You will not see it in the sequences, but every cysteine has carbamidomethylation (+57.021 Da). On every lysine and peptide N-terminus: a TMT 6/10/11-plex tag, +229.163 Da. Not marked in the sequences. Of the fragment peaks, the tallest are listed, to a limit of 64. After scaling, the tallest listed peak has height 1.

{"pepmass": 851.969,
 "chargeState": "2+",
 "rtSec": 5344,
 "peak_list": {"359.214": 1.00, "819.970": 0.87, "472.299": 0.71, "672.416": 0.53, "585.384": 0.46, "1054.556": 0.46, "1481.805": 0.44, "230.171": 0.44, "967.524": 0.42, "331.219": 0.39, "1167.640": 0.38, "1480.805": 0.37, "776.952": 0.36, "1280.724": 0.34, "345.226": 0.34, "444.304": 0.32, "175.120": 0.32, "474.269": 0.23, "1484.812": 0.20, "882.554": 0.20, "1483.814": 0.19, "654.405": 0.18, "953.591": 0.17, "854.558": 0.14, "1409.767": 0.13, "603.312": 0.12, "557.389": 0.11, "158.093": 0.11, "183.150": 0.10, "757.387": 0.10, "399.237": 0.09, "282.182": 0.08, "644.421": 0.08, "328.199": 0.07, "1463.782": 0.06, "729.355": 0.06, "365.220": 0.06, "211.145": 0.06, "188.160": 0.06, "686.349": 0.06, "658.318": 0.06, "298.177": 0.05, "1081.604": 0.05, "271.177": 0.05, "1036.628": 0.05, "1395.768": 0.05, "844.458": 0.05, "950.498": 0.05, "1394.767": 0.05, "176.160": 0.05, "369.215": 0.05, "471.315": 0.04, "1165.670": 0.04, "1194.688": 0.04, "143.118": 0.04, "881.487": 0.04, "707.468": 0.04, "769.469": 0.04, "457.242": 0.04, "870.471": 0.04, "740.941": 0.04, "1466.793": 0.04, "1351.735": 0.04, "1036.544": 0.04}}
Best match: EIISPIAM(ox)EEGLR
Match probability: 0.99
Formula: C71[13C]4H128N17[15N]O24S
Species: Desulfitobacterium hafniense
Precursor neutral mass: 1701.923 Da
Peaks accounted for:
y(1)-NH3	158.093
y(1)	175.120
int(PI-CO)	183.150
int(PI)	211.145
tag ion	230.171
y(2)-NH3	271.177
int(PIA)	282.182
int(ISP)	298.177
y(3)-NH3	328.199
a(1)	331.219
y(3)	345.226
b(1)	359.214
int(SPIA)	369.215
a(2)	444.304
y(4)-NH3	457.242
b(2)	472.299
y(4)	474.269
a(3)	557.389
b(3)	585.384
y(5)	603.312
a(4)	644.421
b(4)-H2O	654.405
b(4)	672.416
y(6)-CH4SO	686.349
y(7)-CH4SO	757.387
b(5)	769.469
prec-CH4SO 2+	819.970
a(6)	854.558
y(8)-CH4SO	870.471
b(6)	882.554
b(7)	953.591
y(9)-CH4SO	967.524
b(8)-CH4SO	1036.628
y(10)-CH4SO	1054.556
b(9)-CH4SO	1165.670
y(11)-CH4SO	1167.640
y(12)-CH4SO	1280.724
b(11)-CH4SO	1351.735

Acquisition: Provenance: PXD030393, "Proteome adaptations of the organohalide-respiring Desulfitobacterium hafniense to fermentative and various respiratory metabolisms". The analysed material came from Desulfitobacterium hafniense DCB-2. Recorded for this sample: strain: DCB-2; material: cells; extract: OFF-Gel peptide fraction; fraction: 01. Peptides were generated by digestion with trypsin. The fragmentation method was HCD, and the measurements were made on Orbitrap Fusion Lumos.